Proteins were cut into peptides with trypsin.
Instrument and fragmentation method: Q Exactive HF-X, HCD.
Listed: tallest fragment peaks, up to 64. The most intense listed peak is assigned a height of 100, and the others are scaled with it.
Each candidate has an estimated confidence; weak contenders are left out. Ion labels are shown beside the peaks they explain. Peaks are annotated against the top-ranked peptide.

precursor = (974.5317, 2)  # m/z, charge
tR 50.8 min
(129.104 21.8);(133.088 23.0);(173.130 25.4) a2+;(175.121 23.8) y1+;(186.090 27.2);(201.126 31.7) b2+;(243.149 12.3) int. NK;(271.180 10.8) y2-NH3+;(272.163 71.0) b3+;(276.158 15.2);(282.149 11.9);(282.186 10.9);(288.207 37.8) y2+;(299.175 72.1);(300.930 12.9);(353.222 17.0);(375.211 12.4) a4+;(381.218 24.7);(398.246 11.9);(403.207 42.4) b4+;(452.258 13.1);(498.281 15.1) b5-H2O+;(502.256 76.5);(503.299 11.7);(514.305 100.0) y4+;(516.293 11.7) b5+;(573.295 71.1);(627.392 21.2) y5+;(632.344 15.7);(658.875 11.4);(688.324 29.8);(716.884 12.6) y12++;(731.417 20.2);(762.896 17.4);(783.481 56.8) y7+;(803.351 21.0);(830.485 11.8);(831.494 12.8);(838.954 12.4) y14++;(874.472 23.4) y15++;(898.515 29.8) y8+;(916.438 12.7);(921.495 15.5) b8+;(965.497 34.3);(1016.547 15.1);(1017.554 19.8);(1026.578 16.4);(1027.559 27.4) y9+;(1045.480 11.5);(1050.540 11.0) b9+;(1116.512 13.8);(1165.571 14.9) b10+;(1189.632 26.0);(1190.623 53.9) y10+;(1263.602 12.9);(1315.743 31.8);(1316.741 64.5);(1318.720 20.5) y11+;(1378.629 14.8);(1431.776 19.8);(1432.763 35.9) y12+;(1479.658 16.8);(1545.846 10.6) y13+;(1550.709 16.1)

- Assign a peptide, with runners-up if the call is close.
  TVAMINKYEN[Deamidated]GVIPELR
ID confidence: 99%

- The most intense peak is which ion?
  m/z 514.305 corresponds to y4+, i.e. the last 4 residues (PELR), charge 1+.

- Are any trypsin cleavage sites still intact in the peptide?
  The chain stayed uncut after K7, which makes 1.